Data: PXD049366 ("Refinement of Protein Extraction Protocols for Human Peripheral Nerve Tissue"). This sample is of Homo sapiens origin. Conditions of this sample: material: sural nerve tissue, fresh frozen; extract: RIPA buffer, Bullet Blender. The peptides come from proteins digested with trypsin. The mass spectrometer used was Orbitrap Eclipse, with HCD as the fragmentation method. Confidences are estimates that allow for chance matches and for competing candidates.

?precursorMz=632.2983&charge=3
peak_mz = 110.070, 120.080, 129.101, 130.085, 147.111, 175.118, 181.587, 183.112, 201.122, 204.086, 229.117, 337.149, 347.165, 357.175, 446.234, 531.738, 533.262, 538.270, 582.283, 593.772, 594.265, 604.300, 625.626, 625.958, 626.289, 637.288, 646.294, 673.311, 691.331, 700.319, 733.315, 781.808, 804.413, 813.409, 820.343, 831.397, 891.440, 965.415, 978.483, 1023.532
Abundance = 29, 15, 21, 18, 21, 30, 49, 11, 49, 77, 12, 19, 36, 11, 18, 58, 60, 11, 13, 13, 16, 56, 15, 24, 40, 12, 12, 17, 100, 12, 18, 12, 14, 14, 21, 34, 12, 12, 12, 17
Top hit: DIQM[Oxidation]TQSPSSLSASVGDR, 99%
Mods: oxidation on M4 | Elemental formula: C75H127N23O32S | Theoretical neutral mass: 1893.8738 Da | Share of listed intensity explained: 51% | Termini: one end was not made by the enzyme
Assigned peaks: 175.118 = y1, 347.165 = y3, 446.234 = y4, 533.262 = y5, 604.300 = y6, 691.331 = y7, 804.413 = y8, 891.440 = y9, 978.483 = y10, 538.270 = y11^2+, 229.117 = b2, 357.175 = b3, 733.315 = b6, 820.343 = b7, 673.311 = y7-18, 637.288 = y13-17^2+, 201.122 = a2, 626.289 = precursor-18^3+